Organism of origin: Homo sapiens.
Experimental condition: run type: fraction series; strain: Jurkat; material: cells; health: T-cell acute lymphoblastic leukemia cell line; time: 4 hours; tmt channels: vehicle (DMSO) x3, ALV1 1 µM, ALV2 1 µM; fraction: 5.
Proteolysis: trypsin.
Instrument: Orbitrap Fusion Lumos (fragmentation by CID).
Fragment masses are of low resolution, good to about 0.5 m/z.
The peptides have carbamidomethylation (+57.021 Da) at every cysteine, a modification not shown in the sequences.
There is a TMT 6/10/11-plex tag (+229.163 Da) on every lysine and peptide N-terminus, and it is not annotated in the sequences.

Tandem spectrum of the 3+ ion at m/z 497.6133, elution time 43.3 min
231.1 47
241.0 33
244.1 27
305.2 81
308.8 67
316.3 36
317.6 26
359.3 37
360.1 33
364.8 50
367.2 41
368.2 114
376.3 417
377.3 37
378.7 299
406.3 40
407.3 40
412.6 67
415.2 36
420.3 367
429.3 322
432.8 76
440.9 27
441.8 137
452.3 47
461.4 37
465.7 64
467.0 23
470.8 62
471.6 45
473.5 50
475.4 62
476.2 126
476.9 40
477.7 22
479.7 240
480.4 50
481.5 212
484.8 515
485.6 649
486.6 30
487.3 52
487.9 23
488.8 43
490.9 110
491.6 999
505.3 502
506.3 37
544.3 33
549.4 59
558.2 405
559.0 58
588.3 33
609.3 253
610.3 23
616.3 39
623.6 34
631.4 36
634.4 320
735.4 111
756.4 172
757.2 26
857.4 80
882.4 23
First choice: HLEFTEEK
ID confidence: very strong, 99%
Mods: only the fixed ones; Elemental formula: C62[13C]8H109N13[15N]2O20; Precursor mass error: -0.1 ppm; Explained intensity: 66%; Measured neutral mass: 1489.818 Da
Marked peaks:
b3 2+ 305.2
b1 367.2
y4 2+ 368.2
y1 376.3
y1 isotope 377.3
b4 2+ 378.7
b5-H2O 2+ 420.3
b5 2+ 429.3
y5 2+ 441.8
a2 452.3
b2 480.4
b6-H2O 2+ 484.8
y2-H2O 487.3
prec-H2O 3+ 491.6
y2 505.3
b7 2+ 558.2
b3 609.3
b3 isotope 610.3
y3-H2O 616.3
y3 634.4
y4 735.4
b4 756.4
b4 isotope 757.2
b5 857.4
y5 882.4